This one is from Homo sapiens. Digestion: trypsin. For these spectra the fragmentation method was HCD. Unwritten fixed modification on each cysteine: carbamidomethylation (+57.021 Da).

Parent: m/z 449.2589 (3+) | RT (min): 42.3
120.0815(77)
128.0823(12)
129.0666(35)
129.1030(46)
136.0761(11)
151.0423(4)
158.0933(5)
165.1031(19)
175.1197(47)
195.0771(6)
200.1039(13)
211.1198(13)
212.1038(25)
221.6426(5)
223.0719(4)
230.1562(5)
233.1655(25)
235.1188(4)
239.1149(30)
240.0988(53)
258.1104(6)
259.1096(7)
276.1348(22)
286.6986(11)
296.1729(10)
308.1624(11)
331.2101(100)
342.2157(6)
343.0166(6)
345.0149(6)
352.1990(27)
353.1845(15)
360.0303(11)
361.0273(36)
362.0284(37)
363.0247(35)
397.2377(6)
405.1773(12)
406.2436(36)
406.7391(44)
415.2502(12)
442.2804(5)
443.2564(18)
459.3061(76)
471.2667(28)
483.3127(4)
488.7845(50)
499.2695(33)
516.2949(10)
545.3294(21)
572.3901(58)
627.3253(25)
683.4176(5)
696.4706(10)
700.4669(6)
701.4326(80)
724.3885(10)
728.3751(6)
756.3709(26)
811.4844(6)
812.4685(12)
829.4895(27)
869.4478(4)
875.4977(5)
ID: QQLFQELKGVR (confidence 99%)
Calculated mass: 1344.7514 Da | Error: +2.6 ppm | Backbone bonds with an ion: 8 of 10 | Source protein: Chaperone Ric-8A (RIC8A, Q9NPQ8) | Residues: 180-190 | Organism: Homo sapiens | Neutral mass: 1344.755 Da | Residues the ladder does not order: G9-V10
Ions assigned: {"immonium F": 120.0815, "y1-NH3+": 158.0933, "y1+": 175.1197, "y4-NH3++": 221.6426, "y4++": 230.1562, "b2-H2O+": 239.1149, "b2-NH3+": 240.0988, "int(QE)": 258.1104, "int(FQ)": 276.1348, "y5++": 286.6986, "y3+": 331.2101, "a3+": 342.2157, "b3-H2O+": 352.1990, "b3-NH3+": 353.1845, "int(FQE)": 405.1773, "y7-H2O++": 406.2436, "y7-NH3++": 406.7391, "y7++": 415.2502, "y4-NH3+": 442.2804, "parent-H2O+++": 443.2564, "y4+": 459.3061, "y8++": 488.7845, "b4-H2O+": 499.2695, "y9++": 545.3294, "y5+": 572.3901, "b5-H2O+": 627.3253, "y6-H2O+": 683.4176, "y6+": 701.4326, "b6-H2O+": 756.3709, "y7-H2O+": 811.4844, "y7-NH3+": 812.4685, "y7+": 829.4895, "b7-H2O+": 869.4478}